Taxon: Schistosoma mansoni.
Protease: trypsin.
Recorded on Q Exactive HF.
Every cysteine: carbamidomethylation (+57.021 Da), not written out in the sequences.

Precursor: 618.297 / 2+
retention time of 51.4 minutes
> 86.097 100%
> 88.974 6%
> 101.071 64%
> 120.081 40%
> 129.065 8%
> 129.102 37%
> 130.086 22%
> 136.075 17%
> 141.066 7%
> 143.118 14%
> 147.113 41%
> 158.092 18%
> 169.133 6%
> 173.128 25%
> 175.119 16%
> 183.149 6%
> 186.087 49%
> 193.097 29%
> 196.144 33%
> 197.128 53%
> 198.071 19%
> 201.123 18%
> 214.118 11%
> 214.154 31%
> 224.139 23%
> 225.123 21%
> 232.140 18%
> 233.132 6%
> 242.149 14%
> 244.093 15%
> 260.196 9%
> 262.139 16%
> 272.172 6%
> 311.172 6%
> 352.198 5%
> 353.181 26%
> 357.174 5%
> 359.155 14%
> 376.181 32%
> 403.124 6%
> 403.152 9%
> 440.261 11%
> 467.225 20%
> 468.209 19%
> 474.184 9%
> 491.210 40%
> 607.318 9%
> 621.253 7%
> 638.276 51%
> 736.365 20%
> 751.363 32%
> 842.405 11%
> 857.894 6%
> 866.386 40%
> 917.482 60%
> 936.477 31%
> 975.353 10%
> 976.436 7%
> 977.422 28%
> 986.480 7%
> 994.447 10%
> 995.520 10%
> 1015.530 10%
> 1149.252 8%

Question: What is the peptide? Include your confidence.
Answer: QLQDLFDNDK (prob. 0.99)

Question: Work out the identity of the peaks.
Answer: immonium L/I (86.097) | a(1) (101.071) | immonium F (120.081) | y(1)-H2O (129.102) | y(1)-NH3 (130.086) | y(1) (147.113) | a(2) (214.154) | b(2)-H2O (224.139) | b(2)-NH3 (225.123) | b(2) (242.149) | QD internal (244.093) | y(2) (262.139) | b(3)-H2O (352.198) | b(3)-NH3 (353.181) | LQD internal (357.174) | y(3)-NH3 (359.155) | y(3) (376.181) | b(4)-H2O (467.225) | b(4)-NH3 (468.209) | y(4)-NH3 (474.184) | y(4) (491.210) | y(5)-NH3 (621.253) | y(5) (638.276) | y(6) (751.363) | b(7)-H2O (842.405) | y(7) (866.386) | y(8)-H2O (976.436) | y(8)-NH3 (977.422) | y(8) (994.447)

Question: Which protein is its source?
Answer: 200-kDa GPI-anchored surface glycoprotein (A0A3Q0KCT5), residues 45 to 54; the same sequence is also encoded elsewhere (other genes: 1).

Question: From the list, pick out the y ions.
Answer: y1, y2, y3, y4, y5, y6, y7 and y8.

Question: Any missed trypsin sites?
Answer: No missed sites.

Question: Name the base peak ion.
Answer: Peak at m/z 86.097, assigned immonium L/I: the immonium ion of leucine or isoleucine.